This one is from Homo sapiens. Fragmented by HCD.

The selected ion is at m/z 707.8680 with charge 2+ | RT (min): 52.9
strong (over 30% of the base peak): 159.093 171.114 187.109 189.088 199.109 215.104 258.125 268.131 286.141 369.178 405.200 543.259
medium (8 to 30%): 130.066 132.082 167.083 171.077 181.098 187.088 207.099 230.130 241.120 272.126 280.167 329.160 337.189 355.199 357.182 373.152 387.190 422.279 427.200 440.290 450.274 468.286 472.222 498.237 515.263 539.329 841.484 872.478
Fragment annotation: 405.200 = y4, 159.093 = Imm-W, 187.109 = a2, 215.104 = b2, 286.141 = b3, 199.109 = internal-PT, 258.125 = internal-AW, 189.088 = y2-H2O, 171.114 = internal-VA, 543.259 = b5, 268.131 = b3-H2O, 387.190 = y4-H2O, 472.222 = b4, 181.098 = internal-PT-H2O, 468.286 = internal-PSIGL, 230.130 = internal-AW-CO, 207.099 = y2, 355.199 = internal-PSIG, 872.478 = y9, 515.263 = a5
Ranking:
  DVAWAPSIGLPTST (0.90)
Modifications: none; Calculated mass: 1413.7140 Da; Cleavages seen: 6 of 13; Protein match: Protein SEC13 homolog (SEC13, P55735); Taxon: Homo sapiens; Neutral mass: 1413.721 Da; Order not shown by the fragments: D1-V2, P6-L10, P11-T12, S13-T14